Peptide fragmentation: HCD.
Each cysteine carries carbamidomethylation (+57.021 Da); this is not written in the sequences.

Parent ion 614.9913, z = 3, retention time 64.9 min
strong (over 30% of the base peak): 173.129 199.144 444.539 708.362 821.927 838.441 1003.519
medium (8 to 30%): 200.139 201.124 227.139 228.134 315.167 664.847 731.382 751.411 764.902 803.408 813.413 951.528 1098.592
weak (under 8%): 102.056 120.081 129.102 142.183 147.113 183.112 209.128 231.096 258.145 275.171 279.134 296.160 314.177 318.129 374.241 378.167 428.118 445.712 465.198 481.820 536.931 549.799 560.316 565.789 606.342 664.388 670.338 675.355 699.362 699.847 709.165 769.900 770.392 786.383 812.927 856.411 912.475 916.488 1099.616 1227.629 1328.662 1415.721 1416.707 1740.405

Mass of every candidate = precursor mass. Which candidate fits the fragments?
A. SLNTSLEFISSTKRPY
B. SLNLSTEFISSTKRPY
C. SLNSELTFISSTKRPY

Option B: SLNLSTEFISSTKRPY.

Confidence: 0.99
Fragment assignments:
a2 173.129
y7 838.441
y12++ 708.362
y14++ 821.927
b2 201.124
LN-CO internal 200.139
b3 315.167
y8 951.528
y9 1098.592
LN internal 228.134
y13++ 764.902
y11++ 664.847
y14-NH3++ 813.413
y6 751.411
y12 1415.721
y9++ 549.799
y10 1227.629
STE internal 318.129
y12-H2O++ 699.362
STEF internal 465.198
TE internal 231.096
y2 279.134
y12-NH3++ 699.847
b2-H2O 183.112
immonium E 102.056
immonium F 120.081
TEF internal 378.167
y14-H2O++ 812.927